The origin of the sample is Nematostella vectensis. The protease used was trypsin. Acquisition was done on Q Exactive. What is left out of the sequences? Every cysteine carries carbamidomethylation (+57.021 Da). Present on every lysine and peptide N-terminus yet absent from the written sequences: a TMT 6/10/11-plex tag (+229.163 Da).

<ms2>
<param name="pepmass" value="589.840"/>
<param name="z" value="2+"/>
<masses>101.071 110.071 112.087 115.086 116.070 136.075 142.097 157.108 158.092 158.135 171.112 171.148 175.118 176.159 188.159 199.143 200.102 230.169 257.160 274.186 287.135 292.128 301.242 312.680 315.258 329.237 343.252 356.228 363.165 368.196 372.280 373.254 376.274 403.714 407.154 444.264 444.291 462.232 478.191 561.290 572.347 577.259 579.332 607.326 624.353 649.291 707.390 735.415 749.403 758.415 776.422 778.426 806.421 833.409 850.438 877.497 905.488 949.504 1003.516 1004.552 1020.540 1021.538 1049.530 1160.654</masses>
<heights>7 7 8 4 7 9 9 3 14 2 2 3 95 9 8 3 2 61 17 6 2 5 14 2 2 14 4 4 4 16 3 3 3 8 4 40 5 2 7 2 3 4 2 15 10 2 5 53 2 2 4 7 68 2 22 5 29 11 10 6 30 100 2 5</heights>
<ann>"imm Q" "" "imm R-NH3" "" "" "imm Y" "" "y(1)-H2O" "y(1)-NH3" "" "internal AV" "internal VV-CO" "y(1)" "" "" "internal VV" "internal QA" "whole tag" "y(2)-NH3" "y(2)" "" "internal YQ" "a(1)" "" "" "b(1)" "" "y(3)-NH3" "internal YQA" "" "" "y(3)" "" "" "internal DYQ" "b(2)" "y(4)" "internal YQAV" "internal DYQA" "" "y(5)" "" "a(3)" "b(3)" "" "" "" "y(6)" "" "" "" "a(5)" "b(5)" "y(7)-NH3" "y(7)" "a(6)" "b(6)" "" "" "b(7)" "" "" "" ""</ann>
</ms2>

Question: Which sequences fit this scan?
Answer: VDYQAVVR (confidence 0.99)

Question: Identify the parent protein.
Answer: S-adenosylmethionine synthase (NEMVEDRAFT_v1g181936, A7RTZ9), residues 111 to 118.

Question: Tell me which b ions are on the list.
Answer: b1, b2, b3, b5, b6 and b7.

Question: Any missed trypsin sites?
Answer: None were missed.